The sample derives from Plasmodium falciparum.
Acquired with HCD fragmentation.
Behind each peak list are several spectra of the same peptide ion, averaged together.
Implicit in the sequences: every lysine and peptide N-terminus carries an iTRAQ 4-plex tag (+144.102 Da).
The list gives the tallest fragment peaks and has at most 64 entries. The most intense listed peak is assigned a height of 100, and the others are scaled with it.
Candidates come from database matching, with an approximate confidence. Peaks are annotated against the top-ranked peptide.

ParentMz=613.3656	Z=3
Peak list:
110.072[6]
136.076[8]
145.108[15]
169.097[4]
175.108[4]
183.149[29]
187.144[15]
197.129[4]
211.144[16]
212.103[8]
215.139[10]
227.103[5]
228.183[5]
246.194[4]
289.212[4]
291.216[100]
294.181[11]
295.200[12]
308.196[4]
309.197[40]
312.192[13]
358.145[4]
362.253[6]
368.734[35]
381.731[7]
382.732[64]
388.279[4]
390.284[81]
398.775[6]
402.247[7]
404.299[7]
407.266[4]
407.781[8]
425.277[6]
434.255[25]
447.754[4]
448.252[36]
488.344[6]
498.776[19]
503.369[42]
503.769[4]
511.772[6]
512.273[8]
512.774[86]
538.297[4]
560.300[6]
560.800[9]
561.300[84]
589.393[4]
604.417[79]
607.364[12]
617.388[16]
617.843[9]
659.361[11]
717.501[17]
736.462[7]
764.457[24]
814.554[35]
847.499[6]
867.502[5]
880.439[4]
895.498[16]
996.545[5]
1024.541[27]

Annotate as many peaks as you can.
- cleaved tag, 145.108
- internal PL-28, 183.149
- internal LT-28, 187.144
- internal LT-18, 197.129
- internal PL, 211.144
- internal LT, 215.139
- internal EP, 227.103
- y1, 291.216
- internal PLT-18, 294.181
- b3(2+), 309.197
- internal PLT, 312.192
- internal MEP, 358.145
- b4(2+), 382.732
- y2, 390.284
- y6-18(2+), 398.775
- internal KE, 402.247
- y6(2+), 407.781
- internal PLTL, 425.277
- b5(2+), 448.252
- b2, 488.344
- y3, 503.369
- b6-18(2+), 503.769
- b6(2+), 512.774
- b7(2+), 561.300
- a3, 589.393
- y4, 604.417
- p-18(3+), 607.364
- b3, 617.388
- b8(2+), 617.843
- b9-18(2+), 659.361
- y5, 717.501
- a4, 736.462
- b4, 764.457
- y6, 814.554
- a5, 867.502
- b5, 895.498
- a6, 996.545
- b6, 1024.541

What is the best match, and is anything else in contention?
  AKEFMEPLTLVK, secure